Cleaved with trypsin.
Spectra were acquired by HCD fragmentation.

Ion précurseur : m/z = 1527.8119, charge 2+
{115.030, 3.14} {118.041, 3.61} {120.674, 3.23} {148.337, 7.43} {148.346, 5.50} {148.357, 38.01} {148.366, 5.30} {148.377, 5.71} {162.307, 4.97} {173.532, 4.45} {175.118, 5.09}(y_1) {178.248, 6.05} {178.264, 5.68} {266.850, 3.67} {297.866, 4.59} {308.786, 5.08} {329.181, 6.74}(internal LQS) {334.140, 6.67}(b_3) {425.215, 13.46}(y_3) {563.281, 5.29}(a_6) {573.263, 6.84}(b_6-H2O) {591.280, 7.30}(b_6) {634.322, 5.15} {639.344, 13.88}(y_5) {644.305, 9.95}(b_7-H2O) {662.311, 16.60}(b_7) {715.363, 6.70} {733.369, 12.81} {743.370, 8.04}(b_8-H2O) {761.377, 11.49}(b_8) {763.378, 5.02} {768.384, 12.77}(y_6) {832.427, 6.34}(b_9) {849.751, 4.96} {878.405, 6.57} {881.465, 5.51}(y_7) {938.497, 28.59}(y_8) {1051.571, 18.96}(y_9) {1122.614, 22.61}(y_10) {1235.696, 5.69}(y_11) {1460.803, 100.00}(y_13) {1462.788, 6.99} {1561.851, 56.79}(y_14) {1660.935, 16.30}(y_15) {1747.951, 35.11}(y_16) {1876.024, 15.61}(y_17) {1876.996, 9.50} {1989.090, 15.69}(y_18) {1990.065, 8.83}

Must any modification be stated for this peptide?
None.

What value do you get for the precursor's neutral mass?
3053.609 Da, the result of (m/z minus 1.00728) times 2.

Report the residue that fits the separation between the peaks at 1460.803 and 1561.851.
The gap is 101.048, which matches threonine (T), residue mass 101.048.

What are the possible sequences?
GEFTGVAVASFLQSVTPQLALGLETLYSR (99%)

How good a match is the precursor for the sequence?
That is an error of +0.6 ppm, since the calculated m/z is 1527.8110.

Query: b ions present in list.
b3, b6, b7, b8 and b9.

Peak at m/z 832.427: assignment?
m/z 832.427 is labelled b_9, which refers to the first 9 residues (GEFTGVAVA), charge 1+.